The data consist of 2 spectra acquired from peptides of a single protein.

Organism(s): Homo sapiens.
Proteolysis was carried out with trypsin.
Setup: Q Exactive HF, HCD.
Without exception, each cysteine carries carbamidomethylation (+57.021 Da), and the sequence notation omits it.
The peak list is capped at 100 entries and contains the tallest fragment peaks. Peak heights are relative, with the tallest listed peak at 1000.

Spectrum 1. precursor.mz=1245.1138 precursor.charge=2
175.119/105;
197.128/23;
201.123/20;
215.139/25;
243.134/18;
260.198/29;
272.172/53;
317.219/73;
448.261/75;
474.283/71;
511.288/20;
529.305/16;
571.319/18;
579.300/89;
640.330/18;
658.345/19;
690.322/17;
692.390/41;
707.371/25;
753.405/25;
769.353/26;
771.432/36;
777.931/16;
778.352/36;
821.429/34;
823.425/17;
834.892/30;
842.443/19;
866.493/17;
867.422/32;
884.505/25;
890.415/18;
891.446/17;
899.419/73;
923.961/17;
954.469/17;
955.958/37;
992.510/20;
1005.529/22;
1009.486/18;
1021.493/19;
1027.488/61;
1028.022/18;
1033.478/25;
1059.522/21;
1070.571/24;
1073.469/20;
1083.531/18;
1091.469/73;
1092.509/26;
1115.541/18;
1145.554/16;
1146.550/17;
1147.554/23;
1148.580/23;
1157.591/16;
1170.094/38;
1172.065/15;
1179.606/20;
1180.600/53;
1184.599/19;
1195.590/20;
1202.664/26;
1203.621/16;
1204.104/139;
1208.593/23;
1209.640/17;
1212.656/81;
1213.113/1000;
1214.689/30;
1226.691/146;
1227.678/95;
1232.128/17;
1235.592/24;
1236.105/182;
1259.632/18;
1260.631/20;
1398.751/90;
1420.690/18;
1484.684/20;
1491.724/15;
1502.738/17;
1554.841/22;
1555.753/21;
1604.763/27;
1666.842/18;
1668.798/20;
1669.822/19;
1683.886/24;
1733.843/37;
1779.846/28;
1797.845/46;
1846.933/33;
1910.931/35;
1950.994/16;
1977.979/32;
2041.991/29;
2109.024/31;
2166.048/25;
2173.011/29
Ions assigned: 260.198 y2+, 317.219 y3+, 448.261 y4+, 579.300 y5+, 692.390 y6+, 821.429 y7+, 1005.529 y9+, 1398.751 y13+, 1554.841 y14+, 777.931 y14++, 1683.886 y15+, 842.443 y15++, 1059.522 y19++, 1180.600 y21++, 243.134 b2+, 1091.469 b9+, 1484.684 b13+, 778.352 b14++, 1668.798 b15+, 834.892 b15++, 1797.845 b16+, 899.419 b16++, 1910.931 b17+, 955.958 b17++, 2041.991 b18+, 1021.493 b18++, 2173.011 b19+, 1172.065 b21++, 1666.842 y15-NH3+, 1115.541 y20-NH3++, 1073.469 b9-H2O+, 769.353 b14-H2O++, 1733.843 b16-CH4SO+, 1779.846 b16-H2O+, 890.415 b16-H2O++, 1846.933 b17-CH4SO+, 215.139 a2+, 1213.113 precursor-CH4SO++, 1236.105 precursor-H2O++
Match: EIEM(+15.99)ASEERPPAQALEIMMGLK (confidence 99%)

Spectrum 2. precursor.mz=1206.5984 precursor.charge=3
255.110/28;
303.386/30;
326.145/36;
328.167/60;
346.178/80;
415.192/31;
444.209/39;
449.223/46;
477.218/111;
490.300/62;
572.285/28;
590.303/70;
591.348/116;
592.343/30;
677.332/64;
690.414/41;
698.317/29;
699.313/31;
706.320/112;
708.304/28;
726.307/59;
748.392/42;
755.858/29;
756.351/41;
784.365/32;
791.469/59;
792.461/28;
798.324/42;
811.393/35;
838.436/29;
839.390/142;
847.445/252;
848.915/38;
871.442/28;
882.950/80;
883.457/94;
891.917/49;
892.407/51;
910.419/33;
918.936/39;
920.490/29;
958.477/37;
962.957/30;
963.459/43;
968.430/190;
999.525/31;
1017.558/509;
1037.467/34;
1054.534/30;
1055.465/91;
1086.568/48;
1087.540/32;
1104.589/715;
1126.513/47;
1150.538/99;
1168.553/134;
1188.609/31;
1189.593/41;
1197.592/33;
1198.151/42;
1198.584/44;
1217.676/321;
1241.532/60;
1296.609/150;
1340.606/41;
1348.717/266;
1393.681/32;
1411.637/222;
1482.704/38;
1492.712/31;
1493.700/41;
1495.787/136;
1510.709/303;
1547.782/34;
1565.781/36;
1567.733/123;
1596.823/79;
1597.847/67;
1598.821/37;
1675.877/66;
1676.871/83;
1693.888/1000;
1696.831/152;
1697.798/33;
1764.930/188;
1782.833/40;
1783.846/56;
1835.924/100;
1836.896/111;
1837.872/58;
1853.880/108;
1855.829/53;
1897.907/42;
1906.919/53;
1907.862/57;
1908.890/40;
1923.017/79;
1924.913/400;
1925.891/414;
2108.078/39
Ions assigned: 490.300 y5+, 591.348 y6+, 690.414 y7+, 791.469 y8+, 1017.558 y10+, 1104.589 y11+, 1217.676 y12+, 1348.717 y13+, 1495.787 y14+, 748.392 y14++, 1596.823 y15+, 1693.888 y16+, 847.445 y16++, 1764.930 y17+, 1923.017 y19+, 2108.078 y21+, 1054.534 y21++, 726.307 b7+, 839.390 b8+, 968.430 b9+, 1055.465 b10+, 1168.553 b11+, 1296.609 b12+, 1411.637 b13+, 706.320 b13++, 1510.709 b14+, 755.858 b14++, 1567.733 b15+, 784.365 b15++, 1782.833 b17+, 891.917 b17++, 1853.880 b18+, 1924.913 b19+, 962.957 b19++, 1086.568 y11-H2O+, 1675.877 y16-H2O+, 1676.871 y16-NH3+, 838.436 y16-H2O++, 708.304 b7-H2O+, 1037.467 b10-H2O+, 1150.538 b11-H2O+, 1492.712 b14-H2O+, 1493.700 b14-NH3+, 1907.862 b19-NH3+, 1126.513 b22-H2O++, 698.317 a7+, 811.393 a8+, 1482.704 a14+, 328.167 internal PTF-H2O, 346.178 internal PTF, 444.209 internal SLQD, 477.218 internal PTFM, 590.303 internal PTFMI, 677.332 internal PTFMIS, 963.459 b19++ M+1, 1783.846 b17+ M+1
Match: GISEDSHLESLQDVGQSAAPTFMISPETVTGTGKK (confidence 99%)

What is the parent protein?
Microtubule-associated protein 4 (MAP4, P27816).

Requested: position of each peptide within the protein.
EIEMASEERPPAQALEIMMGLK (225-246), GISEDSHLESLQDVGQSAAPTFMISPETVTGTGKK (600-634).

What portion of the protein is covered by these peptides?
Out of 1152 residues, 57; that is 5%.